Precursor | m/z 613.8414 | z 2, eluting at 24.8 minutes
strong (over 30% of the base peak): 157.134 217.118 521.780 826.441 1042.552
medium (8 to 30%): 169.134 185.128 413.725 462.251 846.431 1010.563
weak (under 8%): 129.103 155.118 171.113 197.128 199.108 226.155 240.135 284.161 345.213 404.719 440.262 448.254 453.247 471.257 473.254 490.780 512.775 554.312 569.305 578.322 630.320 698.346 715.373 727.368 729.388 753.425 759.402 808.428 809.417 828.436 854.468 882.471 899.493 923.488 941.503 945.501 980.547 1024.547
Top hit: AIPVSREEKPT, probability 0.99
Mods: none; Chemical formula: C53H91N15O18; Monoisotopic mass: 1225.6667 Da; Species: Homo sapiens; Termini: one end was not made by the enzyme; Order not shown by the fragments: R6-E7
Explained peaks: {"521.78": "y9++", "217.12": "y2", "1042.55": "y9", "157.13": "a2", "1010.56": "b9", "169.13": "int. PV-CO", "185.13": "b2", "846.43": "y7", "512.78": "y9-H2O++", "698.35": "int. PVSREE", "945.50": "y8", "197.13": "int. PV", "554.31": "b10++", "882.47": "b8", "199.11": "y2-H2O", "345.21": "y3", "1024.55": "y9-H2O", "569.31": "int. PVSRE", "578.32": "y10++", "440.26": "int. PVSR", "473.25": "y8++", "753.43": "b7", "854.47": "a8", "284.16": "int. PVS", "226.16": "int. KP", "759.40": "y6"}

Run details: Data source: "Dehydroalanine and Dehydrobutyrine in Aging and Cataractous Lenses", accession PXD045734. The biological material was derived from Homo sapiens. Sample conditions: material: lens fiber cells; extract: urea-insoluble fraction; lens region: outer nucleus. Proteins were subjected to digestion with trypsin. Recorded with HCD fragmentation (instrument: Q Exactive).